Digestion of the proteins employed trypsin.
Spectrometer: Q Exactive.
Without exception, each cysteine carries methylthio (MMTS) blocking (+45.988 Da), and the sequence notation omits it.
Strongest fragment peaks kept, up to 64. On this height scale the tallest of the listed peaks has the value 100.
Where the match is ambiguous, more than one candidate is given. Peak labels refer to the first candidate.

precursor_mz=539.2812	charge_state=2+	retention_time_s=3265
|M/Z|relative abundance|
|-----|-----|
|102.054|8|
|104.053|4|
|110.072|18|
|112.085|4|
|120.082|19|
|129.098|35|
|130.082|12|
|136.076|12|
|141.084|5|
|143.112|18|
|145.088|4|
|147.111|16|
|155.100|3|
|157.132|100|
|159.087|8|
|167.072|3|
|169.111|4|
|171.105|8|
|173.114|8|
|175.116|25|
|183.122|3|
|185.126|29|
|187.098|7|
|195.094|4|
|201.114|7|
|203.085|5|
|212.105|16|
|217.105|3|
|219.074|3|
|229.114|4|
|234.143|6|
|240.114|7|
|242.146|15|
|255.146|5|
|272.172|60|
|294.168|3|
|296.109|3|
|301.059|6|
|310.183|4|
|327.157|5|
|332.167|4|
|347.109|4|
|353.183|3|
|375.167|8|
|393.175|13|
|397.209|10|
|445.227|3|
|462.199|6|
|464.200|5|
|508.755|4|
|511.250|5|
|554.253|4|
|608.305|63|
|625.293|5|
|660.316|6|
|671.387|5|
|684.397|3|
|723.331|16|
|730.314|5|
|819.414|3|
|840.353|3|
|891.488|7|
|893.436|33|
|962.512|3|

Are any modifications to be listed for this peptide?
No, none.

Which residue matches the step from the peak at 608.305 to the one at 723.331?
gap=115.026; residue=aspartate (D); residue mass=115.027

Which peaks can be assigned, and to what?
147.111 y1 +K, 234.143 y2 +S, 397.209 y3 +Y, 511.250 y4 +N, 608.305 y5 +P, 723.331 y6 +D, 893.436 y8 +GI, 185.126 b2 +AI, 242.146 b3 +G, 157.132 a2, 375.167 internal-PNY, 462.199 internal-PNYS, 136.076 Imm-Y

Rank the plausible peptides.
AIGIDPNYSK (very high, 99%)

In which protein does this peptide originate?
Small glutamine-rich tetratricopeptide repeat-containing protein beta (SGTA, A0A8V1AGW4), residues 150 to 159 (shared; other genes: 1).

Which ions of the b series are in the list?
b2 and b3.